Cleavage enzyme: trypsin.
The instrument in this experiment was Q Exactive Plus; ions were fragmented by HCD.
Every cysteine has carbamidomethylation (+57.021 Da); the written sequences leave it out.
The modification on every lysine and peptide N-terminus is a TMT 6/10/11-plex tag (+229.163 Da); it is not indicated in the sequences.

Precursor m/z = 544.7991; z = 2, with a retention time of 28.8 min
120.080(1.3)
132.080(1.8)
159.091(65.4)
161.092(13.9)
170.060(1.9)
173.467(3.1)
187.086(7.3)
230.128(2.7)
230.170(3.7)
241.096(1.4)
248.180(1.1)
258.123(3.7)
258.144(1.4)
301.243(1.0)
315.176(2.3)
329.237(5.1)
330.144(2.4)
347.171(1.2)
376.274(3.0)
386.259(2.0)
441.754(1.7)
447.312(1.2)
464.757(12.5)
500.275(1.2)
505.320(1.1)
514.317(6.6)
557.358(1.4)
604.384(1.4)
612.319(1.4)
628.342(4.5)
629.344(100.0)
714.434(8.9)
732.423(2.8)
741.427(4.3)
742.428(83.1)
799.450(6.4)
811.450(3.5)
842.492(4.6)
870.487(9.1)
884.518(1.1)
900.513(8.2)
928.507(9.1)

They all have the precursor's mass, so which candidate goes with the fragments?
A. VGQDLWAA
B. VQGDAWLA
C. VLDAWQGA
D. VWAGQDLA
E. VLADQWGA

Result: A, VGQDLWAA. Matched b and y ions: 8 for A, 3 for B, 2 for C, 1 for D and 1 for E.

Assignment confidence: 0.99
Peak annotations: 159.091 (immonium W) | 161.092 (y(2)) | 230.128 (internal WA-28) | 230.170 (cleaved tag) | 258.123 (internal WA) | 301.243 (a(1)) | 329.237 (b(1)) | 347.171 (y(3)) | 386.259 (b(2)) | 514.317 (b(3)) | 612.319 (b(4)-17) | 629.344 (b(4)) | 714.434 (a(5)) | 742.428 (b(5)) | 900.513 (a(6)) | 928.507 (b(6))